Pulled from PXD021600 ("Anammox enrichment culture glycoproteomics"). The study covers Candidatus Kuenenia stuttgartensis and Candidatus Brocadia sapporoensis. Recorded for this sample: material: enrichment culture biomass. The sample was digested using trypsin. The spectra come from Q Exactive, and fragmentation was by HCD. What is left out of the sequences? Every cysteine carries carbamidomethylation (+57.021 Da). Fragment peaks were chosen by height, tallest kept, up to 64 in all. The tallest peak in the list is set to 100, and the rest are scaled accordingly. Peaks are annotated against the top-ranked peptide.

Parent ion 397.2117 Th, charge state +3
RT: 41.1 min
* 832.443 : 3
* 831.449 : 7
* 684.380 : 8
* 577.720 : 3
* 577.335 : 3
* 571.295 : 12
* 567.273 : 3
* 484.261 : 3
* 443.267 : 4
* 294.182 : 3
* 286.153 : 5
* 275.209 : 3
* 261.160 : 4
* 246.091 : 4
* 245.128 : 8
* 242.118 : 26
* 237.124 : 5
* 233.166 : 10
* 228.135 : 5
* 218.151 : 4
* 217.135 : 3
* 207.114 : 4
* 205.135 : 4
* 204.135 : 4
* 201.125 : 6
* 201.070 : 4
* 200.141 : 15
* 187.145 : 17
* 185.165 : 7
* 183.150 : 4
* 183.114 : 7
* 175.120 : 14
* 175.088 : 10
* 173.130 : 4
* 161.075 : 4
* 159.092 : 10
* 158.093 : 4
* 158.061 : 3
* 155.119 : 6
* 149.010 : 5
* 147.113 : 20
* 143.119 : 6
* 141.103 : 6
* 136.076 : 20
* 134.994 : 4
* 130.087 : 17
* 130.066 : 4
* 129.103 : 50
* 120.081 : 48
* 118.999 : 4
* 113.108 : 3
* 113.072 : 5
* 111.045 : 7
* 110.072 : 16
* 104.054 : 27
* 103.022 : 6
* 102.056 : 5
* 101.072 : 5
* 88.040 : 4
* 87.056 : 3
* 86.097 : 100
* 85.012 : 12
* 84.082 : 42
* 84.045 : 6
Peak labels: {"imm(L/I)": 86.10, "imm(F)": 120.08, "imm(M)": 104.05, "imm(H)": 110.07, "y1": 175.12, "y5": 571.30, "y6": 684.38, "y7": 831.45, "y5²⁺": 286.15, "b2": 246.09, "y1-NH3": 158.09, "imm(N)": 87.06, "y4": 484.26}
Top hit: MNIFLSHTAR (very strong, 99%)
Mods: none | Share of listed intensity explained: 37% | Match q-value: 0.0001 | Protein: Strongly similar to acetate-CoA ligase (ADP-forming) subunit beta (acdB, A0A2C9CIX7) | Location: 32-41 | Neutral mass: 1188.613 Da | Stretches of unproven order: M1-N2, H7-A9